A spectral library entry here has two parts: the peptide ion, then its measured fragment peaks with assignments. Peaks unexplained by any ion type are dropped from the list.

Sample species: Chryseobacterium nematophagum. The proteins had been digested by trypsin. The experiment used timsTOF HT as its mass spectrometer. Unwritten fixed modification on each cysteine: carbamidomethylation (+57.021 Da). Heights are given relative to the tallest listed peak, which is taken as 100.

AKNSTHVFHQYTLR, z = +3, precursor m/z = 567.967
502.2665 9 b5
544.2904 8 y13+++
552.3142 35 y4
680.3704 28 y5
694.8616 15 y11++
817.4321 38 y6
964.4990 58 y7
1063.5680 9 y8
1200.6305 17 y9
1502.7543 100 y12
1613.7996 11 y13-NH3
Match probability: 0.99

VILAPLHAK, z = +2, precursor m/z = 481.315
322.1878 1 LHA internal
326.2442 4 b3
337.1992 2 y3-H2O
348.2043 9 PLH internal
355.2094 24 y3
419.2417 13 APLH internal
468.2941 7 y4
565.3473 85 y5
636.3852 53 y6
749.4688 100 y7
862.5557 9 y8
Match probability: 0.99

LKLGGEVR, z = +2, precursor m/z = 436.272
274.1905 2 y2
337.2634 1 b3-H2O
343.1623 2 GGEV internal
355.2692 3 b3
357.1798 1 LGGE internal
403.2331 1 y3
460.2499 3 y4
500.2382 1 y5-NH3
517.2727 39 y5
613.3215 2 y6-NH3
630.3582 100 y6
741.4207 2 y7-NH3
758.4530 15 y7
Match probability: 0.99

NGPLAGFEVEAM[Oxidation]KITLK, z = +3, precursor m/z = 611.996
361.2409 6 y3
365.1789 6 b4-NH3
474.3272 6 y4
602.4279 6 y5
662.8642 16 y11++
756.5019 6 y7-CH4SO
769.3618 5 b8-NH3
783.4357 32 y14++
820.4993 9 y7
885.5358 6 y8-CH4SO
949.5294 14 y8
1048.6075 6 y9
1177.6587 7 y10
1178.6593 8 y10 13C
1381.7388 78 y12
1452.7756 100 y13
1644.9126 10 y15-H2O
1662.9104 37 y15
1719.9387 28 y16
Match probability: 0.99